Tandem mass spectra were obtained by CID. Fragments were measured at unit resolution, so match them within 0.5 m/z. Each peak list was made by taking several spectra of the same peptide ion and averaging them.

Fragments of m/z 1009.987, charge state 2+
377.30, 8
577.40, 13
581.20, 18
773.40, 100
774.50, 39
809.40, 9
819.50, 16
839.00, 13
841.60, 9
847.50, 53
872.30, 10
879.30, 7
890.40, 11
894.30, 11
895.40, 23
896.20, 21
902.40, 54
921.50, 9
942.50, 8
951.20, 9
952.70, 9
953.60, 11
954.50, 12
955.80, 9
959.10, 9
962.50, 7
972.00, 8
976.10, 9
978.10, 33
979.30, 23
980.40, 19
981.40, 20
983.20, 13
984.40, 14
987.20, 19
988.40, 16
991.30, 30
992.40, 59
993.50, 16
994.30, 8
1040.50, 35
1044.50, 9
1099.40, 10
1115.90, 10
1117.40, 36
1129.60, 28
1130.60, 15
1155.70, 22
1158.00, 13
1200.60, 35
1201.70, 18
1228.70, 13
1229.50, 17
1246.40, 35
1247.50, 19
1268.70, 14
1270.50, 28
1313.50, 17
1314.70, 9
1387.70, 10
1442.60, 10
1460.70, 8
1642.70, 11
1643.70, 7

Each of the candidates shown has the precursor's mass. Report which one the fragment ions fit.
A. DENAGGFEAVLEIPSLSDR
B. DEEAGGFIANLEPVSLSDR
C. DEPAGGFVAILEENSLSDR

Answer: B

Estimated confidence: firm, 99%
Annotation:
- y3, 377.30
- y5, 577.40
- y7, 773.40
- y7 13C, 774.50
- b8, 819.50
- b9-H2O, 872.30
- b9, 890.40
- y8, 902.40
- y18^2, 952.70
- b11-H2O, 1099.40
- b11, 1117.40
- y10, 1129.60
- y10 13C, 1130.60
- y11, 1200.60
- y11 13C, 1201.70
- b12-NH3, 1229.50
- b12, 1246.40
- b12 13C, 1247.50
- y12, 1313.50
- y12 13C, 1314.70
- b14, 1442.60
- y13, 1460.70
- b16, 1642.70
- b16 13C, 1643.70